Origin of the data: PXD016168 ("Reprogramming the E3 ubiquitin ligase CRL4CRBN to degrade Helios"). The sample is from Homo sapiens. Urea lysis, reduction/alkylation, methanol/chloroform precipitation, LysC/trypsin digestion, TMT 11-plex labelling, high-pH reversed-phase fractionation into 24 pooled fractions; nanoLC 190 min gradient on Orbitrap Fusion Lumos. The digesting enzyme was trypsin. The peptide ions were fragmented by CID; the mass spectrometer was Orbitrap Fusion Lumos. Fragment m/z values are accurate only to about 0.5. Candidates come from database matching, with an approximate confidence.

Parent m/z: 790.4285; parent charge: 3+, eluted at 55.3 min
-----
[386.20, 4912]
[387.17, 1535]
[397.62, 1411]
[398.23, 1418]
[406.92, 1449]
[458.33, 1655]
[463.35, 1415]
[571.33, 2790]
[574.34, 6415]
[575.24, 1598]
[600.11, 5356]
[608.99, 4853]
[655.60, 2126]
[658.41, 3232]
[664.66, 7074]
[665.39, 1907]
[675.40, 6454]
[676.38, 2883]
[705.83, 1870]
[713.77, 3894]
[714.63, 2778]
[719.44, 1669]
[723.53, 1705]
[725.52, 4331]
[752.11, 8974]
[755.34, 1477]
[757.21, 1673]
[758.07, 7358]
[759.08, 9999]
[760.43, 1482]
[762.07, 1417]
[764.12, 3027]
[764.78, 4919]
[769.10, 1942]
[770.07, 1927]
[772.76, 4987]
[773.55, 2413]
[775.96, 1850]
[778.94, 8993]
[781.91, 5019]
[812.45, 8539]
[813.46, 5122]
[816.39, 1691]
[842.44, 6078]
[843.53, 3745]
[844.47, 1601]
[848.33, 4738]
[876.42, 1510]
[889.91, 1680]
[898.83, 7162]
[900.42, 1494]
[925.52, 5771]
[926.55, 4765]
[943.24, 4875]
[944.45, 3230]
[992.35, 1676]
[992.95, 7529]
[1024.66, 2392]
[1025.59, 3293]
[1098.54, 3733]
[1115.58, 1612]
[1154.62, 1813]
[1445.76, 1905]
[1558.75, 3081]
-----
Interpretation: [+229.1629]-EVLSTGQGNTEVIHTGTLQR
Match confidence: 0.99
Formula: C97[13C]4H170N29[15N]O35; Cleavages seen: 11 of 19; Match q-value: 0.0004; Precursor neutral mass: 2368.264 Da
Explained peaks: y5 574.34, y6 675.40, y7 812.45, y7++ 406.92, y8 925.52, y8++ 463.35, y9 1024.66, y17++ 900.42, b2 458.33, b3 571.33, b4 658.41, b6 816.39, b9 1115.58, b10++ 608.99, b14++ 848.33, b15++ 898.83, y3-H2O 398.23, y13++ or b12-H2O++ 713.77, b19++ or b9-NH3 1098.54, y5 13C 575.24, y6 13C 676.38, y7 13C 813.46